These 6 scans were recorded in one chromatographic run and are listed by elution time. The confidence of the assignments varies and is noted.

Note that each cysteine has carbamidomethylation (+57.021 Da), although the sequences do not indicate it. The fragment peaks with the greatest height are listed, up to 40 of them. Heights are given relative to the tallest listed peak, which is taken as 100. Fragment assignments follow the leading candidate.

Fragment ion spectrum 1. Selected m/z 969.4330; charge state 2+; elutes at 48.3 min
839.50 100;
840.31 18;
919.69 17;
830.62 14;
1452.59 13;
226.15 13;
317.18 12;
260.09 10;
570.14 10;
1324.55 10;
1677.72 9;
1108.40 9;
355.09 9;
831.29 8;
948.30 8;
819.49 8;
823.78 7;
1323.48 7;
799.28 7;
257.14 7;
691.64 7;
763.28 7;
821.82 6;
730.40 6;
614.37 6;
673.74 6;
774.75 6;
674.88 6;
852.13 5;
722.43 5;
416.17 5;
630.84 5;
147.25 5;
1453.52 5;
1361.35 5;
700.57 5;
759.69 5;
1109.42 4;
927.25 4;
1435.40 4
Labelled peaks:
y1: 147.25
b2 or y2: 260.09
y3: 317.18
y4: 416.17
b5: 614.37
y8: 819.49
y15-H2O 2+: 830.62
y15 2+: 839.50
y16 2+: 919.69
y9: 948.30
y10: 1108.40
y10 iso1: 1109.42
y12: 1323.48
y13: 1452.59
y13 iso1: 1453.52
y15 or b15: 1677.72
Match: VCPQESQCEGSCVVGIK selected as M+1
Est. probability: 99%
Mods: only the fixed ones | Calculated monoisotopic mass: 1935.8489 Da | Backbone bonds with an ion: 10 of 16 | Observed mass: 1936.851 Da (M+1 peak)

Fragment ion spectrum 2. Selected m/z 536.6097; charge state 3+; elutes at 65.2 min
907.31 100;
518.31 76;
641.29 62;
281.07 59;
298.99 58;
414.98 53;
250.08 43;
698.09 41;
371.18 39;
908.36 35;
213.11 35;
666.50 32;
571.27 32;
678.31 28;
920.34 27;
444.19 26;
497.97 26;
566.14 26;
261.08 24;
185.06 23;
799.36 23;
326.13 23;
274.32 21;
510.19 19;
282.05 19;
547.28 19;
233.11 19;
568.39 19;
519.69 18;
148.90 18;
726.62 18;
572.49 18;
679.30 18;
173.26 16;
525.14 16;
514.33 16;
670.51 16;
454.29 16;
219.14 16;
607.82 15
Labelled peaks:
a2: 185.06
b2: 213.11
y2: 261.08
b3: 326.13
y8 2+: 454.29
y13 3+: 497.97
y9 2+: 518.31
y5: 566.14
y11 2+: 641.29
y12 2+: 698.09
y8: 907.31
y8 iso1: 908.36
Match: DPIFVKPEDFGTNK selected as M+1
Est. probability: 85%
Runners-up: something else (confidence 15%)
Mods: none | Calculated monoisotopic mass: 1605.8039 Da | Backbone bonds with an ion: 7 of 13 | Observed mass: 1606.807 Da (M+1 peak)

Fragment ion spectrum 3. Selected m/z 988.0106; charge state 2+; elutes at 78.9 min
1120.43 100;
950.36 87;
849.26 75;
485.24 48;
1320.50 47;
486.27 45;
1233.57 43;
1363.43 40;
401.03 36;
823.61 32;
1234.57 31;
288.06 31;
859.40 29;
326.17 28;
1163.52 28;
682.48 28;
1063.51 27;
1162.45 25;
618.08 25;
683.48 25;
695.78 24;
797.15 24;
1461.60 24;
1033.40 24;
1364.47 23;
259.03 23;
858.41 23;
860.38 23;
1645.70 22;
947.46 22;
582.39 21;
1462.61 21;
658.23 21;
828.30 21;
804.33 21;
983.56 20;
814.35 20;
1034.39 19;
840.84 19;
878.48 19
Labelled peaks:
y2-NH3: 259.03
b3: 288.06
b4: 401.03
y7: 859.40
y9: 1033.40
y9 iso1: 1034.39
y10: 1162.45
y11: 1233.57
y11 iso1: 1234.57
y13: 1461.60
y13 iso1: 1462.61
Match: ASEIIVEAESSPEFPLQ[+0.9840]K
Est. probability: 40%
Runners-up: ASEIIVEAESSPEFPLQK selected as M+1 (confidence 5%); something else (confidence 55%)
A deamidated peptide is hard to tell from a heavier isotope of the unmodified one.
Observed mass: 1974.007 Da

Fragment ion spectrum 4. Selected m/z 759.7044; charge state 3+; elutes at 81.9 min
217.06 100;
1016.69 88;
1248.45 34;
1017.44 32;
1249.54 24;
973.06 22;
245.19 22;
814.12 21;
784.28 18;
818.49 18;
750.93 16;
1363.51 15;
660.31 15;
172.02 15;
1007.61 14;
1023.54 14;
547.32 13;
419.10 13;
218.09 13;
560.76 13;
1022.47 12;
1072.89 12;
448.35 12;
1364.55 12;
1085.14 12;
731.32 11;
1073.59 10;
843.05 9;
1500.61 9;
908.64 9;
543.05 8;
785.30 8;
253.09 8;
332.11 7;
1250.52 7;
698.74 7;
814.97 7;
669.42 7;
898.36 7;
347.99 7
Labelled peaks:
a2: 217.06
b2: 245.19
b3: 332.11
y4: 448.35
y5: 547.32
y6: 660.31
y7: 731.32
y14 2+: 750.93
y8: 818.49
y16 2+: 843.05
y17 2+: 908.64
y18 2+: 973.06
y19-H2O 2+: 1007.61
y19 2+: 1016.69
y10: 1022.47
y20 2+: 1072.89
y12: 1248.45
y12 iso1: 1249.54
y13: 1363.51
y13 iso1: 1364.55
y14: 1500.61
Match: MLSEMAIHDPEGFSALVETAK selected as M+1
Est. probability: 99%
Mods: none | Calculated monoisotopic mass: 2275.0865 Da | Backbone bonds with an ion: 14 of 20 | Observed mass: 2276.091 Da (M+1 peak)

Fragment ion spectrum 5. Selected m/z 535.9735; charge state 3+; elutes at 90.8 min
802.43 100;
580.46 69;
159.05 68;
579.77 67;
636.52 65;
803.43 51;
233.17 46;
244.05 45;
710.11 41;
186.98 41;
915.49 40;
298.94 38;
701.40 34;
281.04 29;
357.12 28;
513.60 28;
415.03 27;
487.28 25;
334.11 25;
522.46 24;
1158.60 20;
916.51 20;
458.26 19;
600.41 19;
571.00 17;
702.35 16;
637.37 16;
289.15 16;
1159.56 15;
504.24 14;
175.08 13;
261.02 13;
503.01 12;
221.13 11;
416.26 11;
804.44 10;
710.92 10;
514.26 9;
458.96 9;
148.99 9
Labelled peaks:
a2: 159.05
y1: 175.08
b2: 186.98
y4 2+: 244.05
b3: 334.11
y3: 416.26
y8 2+: 458.26
y4: 487.28
b9 2+: 503.01
y9 2+: 522.46
y10-H2O 2+: 571.00
y10 2+: 579.77
y5: 600.41
y11 2+: 636.52
y6: 701.40
y6 iso1: 702.35
y12 2+: 710.11
y7: 802.43
y7 iso1: 803.43
y8: 915.49
y8 iso1: 916.51
y10: 1158.60
y10 iso1: 1159.56
Match: DAFIDQITTLALKR selected as M+1
Est. probability: 99%
Mods: none | Calculated monoisotopic mass: 1603.8934 Da | Backbone bonds with an ion: 11 of 13 | Observed mass: 1604.899 Da (M+1 peak)

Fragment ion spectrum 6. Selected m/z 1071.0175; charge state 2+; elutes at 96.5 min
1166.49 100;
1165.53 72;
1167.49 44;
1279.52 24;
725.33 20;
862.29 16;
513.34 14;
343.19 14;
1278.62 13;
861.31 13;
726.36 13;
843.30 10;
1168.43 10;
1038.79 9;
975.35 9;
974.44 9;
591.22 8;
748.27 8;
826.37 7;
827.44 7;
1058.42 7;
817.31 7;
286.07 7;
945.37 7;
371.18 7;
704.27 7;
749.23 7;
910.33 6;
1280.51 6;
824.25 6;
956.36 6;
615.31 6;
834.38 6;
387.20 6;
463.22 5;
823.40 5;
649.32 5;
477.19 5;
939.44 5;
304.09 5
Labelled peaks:
y2-H2O: 286.07
y2: 304.09
y5: 591.22
y6: 704.27
y7: 817.31
b8-NH3: 824.25
y8: 945.37
y9: 1058.42
Match: AFGYGTDEQIIQLLGDDER selected as M+1
Est. probability: 90%
Mods: none | Calculated monoisotopic mass: 2139.0120 Da | Backbone bonds with an ion: 6 of 18 | Observed mass: 2140.020 Da (M+1 peak)

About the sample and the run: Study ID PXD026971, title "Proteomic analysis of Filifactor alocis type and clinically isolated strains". In terms of species, the sample is from Filifactor alocis. Recorded for this sample: material: cells; medium: fastidious anaerobe agar; time: 3 days; extract: tryptic digest (PreOmics iST). Proteins were digested with trypsin. The spectra come from Orbitrap Fusion, and fragmentation was by HCD. MS2 resolution: low (0.5 m/z tolerance).